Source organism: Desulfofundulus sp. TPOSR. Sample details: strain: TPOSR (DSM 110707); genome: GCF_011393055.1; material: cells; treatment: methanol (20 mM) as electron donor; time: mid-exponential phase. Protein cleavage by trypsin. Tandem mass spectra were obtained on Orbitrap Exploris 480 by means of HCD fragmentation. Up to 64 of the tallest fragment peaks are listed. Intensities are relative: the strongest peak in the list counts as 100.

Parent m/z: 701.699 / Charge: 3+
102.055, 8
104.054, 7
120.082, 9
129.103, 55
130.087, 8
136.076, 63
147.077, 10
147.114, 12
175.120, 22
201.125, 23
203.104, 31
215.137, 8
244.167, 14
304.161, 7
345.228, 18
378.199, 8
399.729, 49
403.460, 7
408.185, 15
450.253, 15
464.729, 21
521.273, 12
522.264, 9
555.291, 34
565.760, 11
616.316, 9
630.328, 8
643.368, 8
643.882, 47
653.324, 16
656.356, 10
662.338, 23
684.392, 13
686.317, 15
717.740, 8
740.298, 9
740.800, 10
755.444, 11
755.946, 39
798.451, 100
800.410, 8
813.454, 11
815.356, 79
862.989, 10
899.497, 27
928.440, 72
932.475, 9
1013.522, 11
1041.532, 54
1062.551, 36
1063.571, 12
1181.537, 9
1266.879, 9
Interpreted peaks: 102.055: a1 | 129.103: y1-H2O | 130.087: y1-NH3 | 136.076: Imm-Y | 147.114: y1 | 244.167: y2 | 399.729: y8 2+ | 408.185: b7 2+ | 450.253: y9 2+ | 464.729: b8 2+ | 521.273: b9 2+ | 555.291: internal PGNTGK | 653.324: b11 2+ | 686.317: b6 | 798.451: y8 | 815.356: b7 | 899.497: y9 | 928.440: b8 | 1041.532: b9 | 1062.551: y10
Putative peptide: ERDDVAEILYTPGNTGKPK (90%)
Modified residues: none | Cleavages seen: 8 of 18 | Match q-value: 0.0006 | From protein: Long-chain acyl-CoA synthetase (SAMN02745219_00613, A0A1M6CA25)